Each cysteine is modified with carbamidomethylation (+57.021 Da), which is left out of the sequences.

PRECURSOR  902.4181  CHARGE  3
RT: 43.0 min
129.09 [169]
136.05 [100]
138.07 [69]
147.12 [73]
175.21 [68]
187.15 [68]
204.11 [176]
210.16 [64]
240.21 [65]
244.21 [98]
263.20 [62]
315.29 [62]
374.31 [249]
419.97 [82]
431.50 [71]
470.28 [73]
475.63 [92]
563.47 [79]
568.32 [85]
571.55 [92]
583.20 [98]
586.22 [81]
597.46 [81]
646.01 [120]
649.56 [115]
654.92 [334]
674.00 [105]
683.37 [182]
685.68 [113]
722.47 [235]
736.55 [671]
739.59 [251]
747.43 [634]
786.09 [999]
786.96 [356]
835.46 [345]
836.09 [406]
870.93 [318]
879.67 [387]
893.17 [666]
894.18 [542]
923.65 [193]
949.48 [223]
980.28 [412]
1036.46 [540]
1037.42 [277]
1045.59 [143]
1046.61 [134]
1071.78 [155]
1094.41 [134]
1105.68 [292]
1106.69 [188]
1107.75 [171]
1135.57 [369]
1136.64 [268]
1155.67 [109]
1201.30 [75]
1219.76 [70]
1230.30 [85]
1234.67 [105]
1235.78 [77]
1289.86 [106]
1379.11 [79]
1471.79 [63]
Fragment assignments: 175.21 [y1 +R] | 747.43 [y6] | 374.31 [y6++] | 949.48 [y8 +SD] | 1036.46 [y9 +S] | 1135.57 [y10 +V] | 568.32 [y10++] | 1234.67 [y11 +V] | 571.55 [b5] | 597.46 [b11++] | 654.92 [b12++ +D] | 1471.79 [b13 +Y] | 736.55 [b13++] | 786.09 [b14++ +V] | 835.46 [b15++ +V] | 980.28 [b18++ +SSD] | 240.21 [b2-H2O] | 683.37 [b6-NH3] | 646.01 [b12-H2O++] | 475.63 [y8++ or b8++] | 136.05 [immonium Y] | 1037.42 [y9 M+1] | 1136.64 [y10 M+1] | 1235.78 [y11 M+1]
Ranking:
- KEEAIEHLGADDYVVSSDPAEM[Oxidation]QR	firm
Mods: oxidation on M22
Chemical formula: C113H177N31O44S
Theoretical neutral mass: 2704.2286 Da
Backbone bonds with an ion: 9 of 23
Order not shown by the fragments: K1-I5, E6-D11, S17-D18, P19-Q23

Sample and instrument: The sample derives from Arabidopsis thaliana. Sample conditions: material: seedlings; time: 10 days old. Protease: trypsin. These spectra were measured on Orbitrap Fusion. The fragment scans are low resolution (about ±0.5 m/z).